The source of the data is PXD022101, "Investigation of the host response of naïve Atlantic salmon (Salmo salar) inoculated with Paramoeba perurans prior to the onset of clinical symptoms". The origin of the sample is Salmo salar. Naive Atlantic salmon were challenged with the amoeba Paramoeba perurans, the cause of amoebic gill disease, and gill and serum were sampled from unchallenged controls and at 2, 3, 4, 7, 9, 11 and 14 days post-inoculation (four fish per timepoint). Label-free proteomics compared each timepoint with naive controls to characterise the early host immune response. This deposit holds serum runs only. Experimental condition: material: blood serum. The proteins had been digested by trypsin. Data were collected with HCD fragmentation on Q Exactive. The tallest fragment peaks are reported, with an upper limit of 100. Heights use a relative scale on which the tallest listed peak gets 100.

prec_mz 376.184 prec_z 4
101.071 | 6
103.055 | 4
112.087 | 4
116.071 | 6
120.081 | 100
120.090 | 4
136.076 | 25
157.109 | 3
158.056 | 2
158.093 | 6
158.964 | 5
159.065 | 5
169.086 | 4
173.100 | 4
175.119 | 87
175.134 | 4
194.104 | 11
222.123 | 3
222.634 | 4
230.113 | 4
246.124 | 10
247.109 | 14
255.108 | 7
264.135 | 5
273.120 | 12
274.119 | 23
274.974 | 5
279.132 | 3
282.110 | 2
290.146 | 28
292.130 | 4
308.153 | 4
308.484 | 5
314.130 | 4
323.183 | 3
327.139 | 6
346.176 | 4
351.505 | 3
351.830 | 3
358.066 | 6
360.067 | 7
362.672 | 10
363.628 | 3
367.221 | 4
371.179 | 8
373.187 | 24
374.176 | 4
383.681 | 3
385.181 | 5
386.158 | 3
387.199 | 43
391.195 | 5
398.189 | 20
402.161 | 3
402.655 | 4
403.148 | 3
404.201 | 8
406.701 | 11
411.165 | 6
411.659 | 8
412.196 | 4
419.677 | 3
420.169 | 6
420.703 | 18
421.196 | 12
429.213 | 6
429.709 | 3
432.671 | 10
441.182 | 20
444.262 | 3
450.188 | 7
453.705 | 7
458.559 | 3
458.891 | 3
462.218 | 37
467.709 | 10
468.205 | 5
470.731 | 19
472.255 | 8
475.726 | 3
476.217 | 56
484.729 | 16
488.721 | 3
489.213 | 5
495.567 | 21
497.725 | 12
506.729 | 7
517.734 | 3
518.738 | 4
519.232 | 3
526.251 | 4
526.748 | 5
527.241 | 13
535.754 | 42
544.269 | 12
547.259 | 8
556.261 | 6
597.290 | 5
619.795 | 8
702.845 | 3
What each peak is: none made
Proposed peptide: no reliable match
Measured neutral mass: 1500.707 Da